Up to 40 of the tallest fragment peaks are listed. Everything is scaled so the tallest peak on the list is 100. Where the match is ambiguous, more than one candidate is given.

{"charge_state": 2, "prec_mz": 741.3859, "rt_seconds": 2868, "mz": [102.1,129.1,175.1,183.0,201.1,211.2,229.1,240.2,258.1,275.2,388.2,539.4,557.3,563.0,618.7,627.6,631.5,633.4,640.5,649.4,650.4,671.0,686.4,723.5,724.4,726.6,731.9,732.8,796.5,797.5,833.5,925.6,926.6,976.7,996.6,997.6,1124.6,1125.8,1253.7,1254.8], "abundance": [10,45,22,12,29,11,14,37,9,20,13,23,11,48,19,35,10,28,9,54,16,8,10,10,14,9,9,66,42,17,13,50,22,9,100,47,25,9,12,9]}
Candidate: EVEKAEFPLTYR (prob. 0.99)
Modified residues: none
Molecular formula: C68H104N16O21
Calculated mass: 1480.7562 Da
Mass error: +0.7 ppm
Explained intensity: 74%
Backbone bonds with an ion: 7 of 11
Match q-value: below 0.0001
Taxon: Toxoplasma gondii
Observed mass: 1480.757 Da
Order not fixed by the main ion series: E1-V2, P8-Y11
Marked peaks: 102.1 is a1 | 175.1 is y1 | 201.1 is a2 | 211.2 is b2-H2O | 229.1 is b2 | 539.4 is b5-H2O | 557.3 is b5 | 563.0 is y9++ | 627.6 is y10++ | 631.5 is y5-H2O | 649.4 is y5 | 650.4 is y5 isotope | 686.4 is b6 | 732.8 is p-H2O++ | 796.5 is y6 | 797.5 is y6 isotope | 833.5 is b7 | 925.6 is y7 | 926.6 is y7 isotope | 996.6 is y8 | 997.6 is y8 isotope | 1124.6 is y9 | 1125.8 is y9 isotope | 1253.7 is y10 | 1254.8 is y10 isotope

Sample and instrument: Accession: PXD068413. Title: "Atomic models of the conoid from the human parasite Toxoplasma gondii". The biological material was derived from Toxoplasma gondii. Proteins were subjected to digestion with trypsin. Source instrument: Orbitrap Eclipse. Fragment m/z values are accurate only to about 0.5.